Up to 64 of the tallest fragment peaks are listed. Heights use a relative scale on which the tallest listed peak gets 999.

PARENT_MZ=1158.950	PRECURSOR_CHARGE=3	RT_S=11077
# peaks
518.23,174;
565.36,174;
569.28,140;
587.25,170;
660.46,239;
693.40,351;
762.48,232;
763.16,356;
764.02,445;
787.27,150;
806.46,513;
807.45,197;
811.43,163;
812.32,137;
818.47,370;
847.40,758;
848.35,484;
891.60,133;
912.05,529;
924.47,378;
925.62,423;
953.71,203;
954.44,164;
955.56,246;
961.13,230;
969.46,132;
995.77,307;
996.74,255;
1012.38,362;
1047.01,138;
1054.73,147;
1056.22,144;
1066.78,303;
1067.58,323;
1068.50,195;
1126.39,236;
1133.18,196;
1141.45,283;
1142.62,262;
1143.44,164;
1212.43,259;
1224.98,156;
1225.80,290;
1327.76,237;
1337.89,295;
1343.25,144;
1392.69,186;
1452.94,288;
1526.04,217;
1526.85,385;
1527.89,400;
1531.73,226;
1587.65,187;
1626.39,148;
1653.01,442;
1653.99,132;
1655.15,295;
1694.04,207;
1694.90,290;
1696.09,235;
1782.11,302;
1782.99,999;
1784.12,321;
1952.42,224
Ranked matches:
  [+229.1629]-LLLNQIAAGTLDAEEPAPSSLSTFLQNFQ[+0.9840]R: 50%
  [+229.1629]-LLLNQIAAGTLDAEEPAPSSLSTFLQN[+0.9840]FQR: 35%
  [+229.1629]-LLLNQIAAGTLDAEEPAPSSLSTFLQ[+0.9840]NFQR: 10%
Same sequence; the site is what is uncertain.
From protein: E3 ubiquitin-protein ligase HERC2 (PAPYR_6903, A0ABQ8UH86) | Protein positions: 433-462
Fragment ions, taking the likeliest candidate: 565.36 y4 | 693.40 y5 | 762.48 b13++ | 806.46 y6 | 807.45 y6 isotope | 847.40 y15++ | 891.60 b15++ | 912.05 y16++ | 995.77 b7 | 1012.38 y18++ | 1054.73 y8 | 1066.78 b8 | 1067.58 b19++ | 1126.39 y20++ | 1337.89 b11 | 1452.94 b12 | 1653.01 b14 | 1653.99 b14 isotope | 1694.04 y15 | 1782.11 b15

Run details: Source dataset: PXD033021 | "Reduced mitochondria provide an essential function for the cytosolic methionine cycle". The sample was taken from Paratrimastix pyriformis. Experimental condition: material: cells; tmt channels: differential centrifugation subcellular fractions (LOPIT). Peptides were generated by digestion with trypsin. Instrument and fragmentation method: Orbitrap Fusion, CID. MS2 resolution: low (0.5 m/z tolerance).